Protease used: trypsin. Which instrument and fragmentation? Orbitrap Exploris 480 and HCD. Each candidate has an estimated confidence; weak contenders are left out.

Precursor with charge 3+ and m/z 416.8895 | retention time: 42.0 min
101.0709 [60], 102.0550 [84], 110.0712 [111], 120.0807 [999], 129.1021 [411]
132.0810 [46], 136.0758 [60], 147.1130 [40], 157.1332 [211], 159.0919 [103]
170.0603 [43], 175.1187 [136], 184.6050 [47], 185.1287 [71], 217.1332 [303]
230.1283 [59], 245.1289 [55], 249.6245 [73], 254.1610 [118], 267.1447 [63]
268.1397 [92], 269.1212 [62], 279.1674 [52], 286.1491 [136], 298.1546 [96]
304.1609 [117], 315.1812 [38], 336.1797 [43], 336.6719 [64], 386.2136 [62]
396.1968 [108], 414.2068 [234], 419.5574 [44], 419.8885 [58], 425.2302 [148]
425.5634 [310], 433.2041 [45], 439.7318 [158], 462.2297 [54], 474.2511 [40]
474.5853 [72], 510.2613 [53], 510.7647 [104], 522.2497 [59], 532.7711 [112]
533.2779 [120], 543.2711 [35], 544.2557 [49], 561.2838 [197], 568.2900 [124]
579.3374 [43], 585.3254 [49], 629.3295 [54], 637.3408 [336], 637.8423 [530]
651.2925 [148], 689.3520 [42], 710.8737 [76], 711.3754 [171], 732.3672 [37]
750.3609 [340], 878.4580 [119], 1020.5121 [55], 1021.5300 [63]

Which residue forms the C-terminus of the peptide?
Residue: lysine (K).

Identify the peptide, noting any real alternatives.
LAWKVEGSSGSK
How sure: very strong
Close rivals: none

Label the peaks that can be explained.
{"102.0550": "immonium E", "129.1021": "y_1-H2O", "147.1130": "y_1", "157.1332": "a_2", "159.0919": "immonium W", "185.1287": "b_2", "439.7318": "y_9^2+", "522.2497": "y_6", "532.7711": "y_10^2+", "533.2779": "y_10^2+ M+1", "543.2711": "b_11-NH3^2+", "568.2900": "y_11^2+", "651.2925": "y_7", "750.3609": "y_8", "878.4580": "y_9"}

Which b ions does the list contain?
b2.

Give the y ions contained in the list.
y1, y6, y7, y8, y9, y10 and y11.

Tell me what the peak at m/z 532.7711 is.
The peak at m/z 532.7711 comes from y_10^2+, that is, the last 10 residues (WKVEGSSGSK), charge 2+.